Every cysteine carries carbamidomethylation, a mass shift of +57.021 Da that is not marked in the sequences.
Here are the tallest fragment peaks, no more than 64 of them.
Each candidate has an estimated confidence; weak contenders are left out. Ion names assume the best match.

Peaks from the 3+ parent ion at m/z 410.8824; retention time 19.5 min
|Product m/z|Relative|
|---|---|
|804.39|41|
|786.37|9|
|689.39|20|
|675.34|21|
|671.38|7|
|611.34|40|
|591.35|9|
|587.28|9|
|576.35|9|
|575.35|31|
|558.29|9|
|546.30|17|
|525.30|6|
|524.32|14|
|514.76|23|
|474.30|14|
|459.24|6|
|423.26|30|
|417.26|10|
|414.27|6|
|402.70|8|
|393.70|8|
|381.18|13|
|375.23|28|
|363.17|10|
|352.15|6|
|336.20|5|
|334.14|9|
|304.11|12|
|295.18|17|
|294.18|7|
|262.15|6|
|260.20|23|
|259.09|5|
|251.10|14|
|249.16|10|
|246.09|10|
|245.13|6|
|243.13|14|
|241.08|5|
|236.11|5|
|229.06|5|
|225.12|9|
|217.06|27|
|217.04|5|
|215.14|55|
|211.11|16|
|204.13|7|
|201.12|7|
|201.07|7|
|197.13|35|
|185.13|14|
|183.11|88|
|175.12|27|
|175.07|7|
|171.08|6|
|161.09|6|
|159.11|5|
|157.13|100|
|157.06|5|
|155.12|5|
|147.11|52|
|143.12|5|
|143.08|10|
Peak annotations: a2 (157.13), y6 (804.39), y1 (175.12), y8-H2O++ (514.76), y5 (675.34), y4 (546.30), b2 (185.13), y3 (417.26), y6-H2O (786.37), y6++ (402.70), y7++ (459.24)
Call: AIEIEEENKR (almost certain)
Formula: C51H87N15O20 | Matched intensity: 26% | Bonds covered: 7 of 9 | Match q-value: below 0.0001 | Order not shown by the fragments: A1-I2, N8-K9

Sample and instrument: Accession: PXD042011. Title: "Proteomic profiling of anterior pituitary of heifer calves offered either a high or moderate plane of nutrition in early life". This sample is of Bos taurus origin. Experimental condition: material: anterior pituitary; treatment: high plane of nutrition; time: 21 weeks of age. Protease for the digest: trypsin. Which instrument and fragmentation? Q Exactive HF and HCD.